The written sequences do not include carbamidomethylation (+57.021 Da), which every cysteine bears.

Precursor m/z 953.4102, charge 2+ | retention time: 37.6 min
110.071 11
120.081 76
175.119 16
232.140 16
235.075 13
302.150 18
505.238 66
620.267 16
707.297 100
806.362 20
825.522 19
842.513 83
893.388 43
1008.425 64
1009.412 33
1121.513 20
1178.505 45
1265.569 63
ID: ATFSSM(+15.99)SGLDSVSDSGEGR
Confidence in the match: confident, 99%
Modified residues: oxidation on M6 | Monoisotopic mass: 1904.8058 Da | Mass error: +0.0 ppm | Cleavages seen: 11 of 18 | Source protein: LIM domain only 7 (Lmo7, A0AAQ4VMW3) | Protein positions: 1000-1018 | Measured neutral mass: 1904.806 Da | Stretches of unproven order: A1-M6, S15-E17
Fragment ions:
707.30 y7
120.08 F immonium
505.24 y5
1008.43 y10
1265.57 y13
1178.51 y12
893.39 y9
806.36 y8
1121.51 y11
302.15 b3-H2O
232.14 y2
175.12 y1
620.27 y6
235.08 int. SM(+15.99)

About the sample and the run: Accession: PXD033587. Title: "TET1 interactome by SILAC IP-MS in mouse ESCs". Origin (species): Mus musculus. Conditions of this sample: material: embryonic stem cells; silac mix: Tet1 FLAG IP (light) vs empty vector IP (heavy). The protease used was trypsin. The spectra come from LTQ Orbitrap Velos, and fragmentation was by HCD.